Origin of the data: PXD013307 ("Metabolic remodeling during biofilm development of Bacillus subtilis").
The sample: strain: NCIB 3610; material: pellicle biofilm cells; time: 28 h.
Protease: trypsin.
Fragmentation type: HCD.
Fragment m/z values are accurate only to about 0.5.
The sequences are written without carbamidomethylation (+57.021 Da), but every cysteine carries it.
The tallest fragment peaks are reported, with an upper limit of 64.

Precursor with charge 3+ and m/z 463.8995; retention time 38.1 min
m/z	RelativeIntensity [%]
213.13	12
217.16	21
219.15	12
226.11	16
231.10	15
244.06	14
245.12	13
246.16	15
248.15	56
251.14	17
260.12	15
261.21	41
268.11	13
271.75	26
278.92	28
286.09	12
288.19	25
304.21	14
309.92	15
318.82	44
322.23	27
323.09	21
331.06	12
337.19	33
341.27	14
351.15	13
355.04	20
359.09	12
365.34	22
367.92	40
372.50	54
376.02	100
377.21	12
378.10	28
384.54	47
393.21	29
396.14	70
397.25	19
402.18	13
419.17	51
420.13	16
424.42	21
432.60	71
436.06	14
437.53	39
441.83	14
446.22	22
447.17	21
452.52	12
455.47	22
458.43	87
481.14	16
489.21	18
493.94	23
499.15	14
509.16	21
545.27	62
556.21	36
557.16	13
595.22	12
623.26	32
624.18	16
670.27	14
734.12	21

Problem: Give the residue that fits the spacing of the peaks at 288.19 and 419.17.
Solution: That is a gap of 130.98, so it matches methionine (M) (residue mass 131.04).

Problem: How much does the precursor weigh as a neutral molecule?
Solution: Result 1388.677 Da; calc: (m/z − 1.00728) × 3.

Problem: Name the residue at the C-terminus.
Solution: The residue is arginine (R).

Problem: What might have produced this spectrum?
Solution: [-17.0265]-QFHINPNHMLR 0.99

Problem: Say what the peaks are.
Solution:
b3	396.14
y3	419.17
y6++	384.54
y4	556.21
b5	623.26
b3-H2O or y9+++	378.10
y2	288.19
b4	509.16
b3 13C	397.25
b5 13C	624.18
y3 13C	420.13
a2	231.10
y5	670.27
y3-NH3	402.18
y4 13C	557.16

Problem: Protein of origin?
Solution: Alkaline phosphatase synthesis sensor protein PhoR (phoR, P23545), residues 266 to 276.

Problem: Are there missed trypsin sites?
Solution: No missed sites.

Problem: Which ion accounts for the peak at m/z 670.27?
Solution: At m/z 670.27 the ion is y5, which denotes the last 5 residues (NHMLR), charge 1+.

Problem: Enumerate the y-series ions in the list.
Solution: y2, y3, y4, y5 and y6.